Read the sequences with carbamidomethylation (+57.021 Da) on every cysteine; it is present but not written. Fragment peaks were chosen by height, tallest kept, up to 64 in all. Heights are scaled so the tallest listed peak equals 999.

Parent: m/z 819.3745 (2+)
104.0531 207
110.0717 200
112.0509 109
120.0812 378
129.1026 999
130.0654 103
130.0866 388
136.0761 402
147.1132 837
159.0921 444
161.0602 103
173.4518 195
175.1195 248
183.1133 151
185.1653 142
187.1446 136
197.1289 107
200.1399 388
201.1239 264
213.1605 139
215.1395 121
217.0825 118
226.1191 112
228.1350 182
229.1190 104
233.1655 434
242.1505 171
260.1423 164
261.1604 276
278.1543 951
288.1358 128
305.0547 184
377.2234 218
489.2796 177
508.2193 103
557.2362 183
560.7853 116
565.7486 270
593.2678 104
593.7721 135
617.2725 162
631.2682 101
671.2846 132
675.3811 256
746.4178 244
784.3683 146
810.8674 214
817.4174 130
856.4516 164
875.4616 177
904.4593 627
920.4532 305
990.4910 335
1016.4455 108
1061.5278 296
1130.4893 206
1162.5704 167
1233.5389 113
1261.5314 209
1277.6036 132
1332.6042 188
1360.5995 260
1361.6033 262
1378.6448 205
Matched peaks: 147.1132 [y1 +K] | 278.1543 [y2 +M] | 377.2234 [y3 +V] | 560.7853 [y9++] | 288.1358 [b2 +WT] | 1016.4455 [b8] | 1130.4893 [b9 +N] | 565.7486 [b9++] | 1261.5314 [b10 +M] | 631.2682 [b10++] | 1360.5995 [b11 +V] | 129.1026 [y1-H2O] | 130.0866 [y1-NH3] | 1332.6042 [y11-H2O] | 557.2362 [b9-NH3++] | 260.1423 [a2] | 1233.5389 [a10] | 810.8674 [precursor-NH3++] | 104.0531 [imm. M] | 159.0921 [imm. W] | 1361.6033 [b11 M+1]
Top candidate: WTDDDRINNMVMK
Certainty: 0.99
Chemical formula: C68H108N20O23S2
Theoretical neutral mass: 1636.7338 Da
Precursor mass error: +0.4 ppm
Cleavages seen: 7 of 12
Residues whose order the peaks leave open: W1-T2, D5-N8

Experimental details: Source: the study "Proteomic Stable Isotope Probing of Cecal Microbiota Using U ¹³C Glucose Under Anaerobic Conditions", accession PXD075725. Recorded for this sample: organism: mouse cecal microbiota; treatment: 100% U-13C glucose labelling; medium: deoxygenated M9 medium with 0.3 g/L sodium thioglycolate; setting: anaerobic incubation. Cleavage enzyme: trypsin. Mass spectrometer: Orbitrap Fusion Lumos. Fragmentation method: HCD.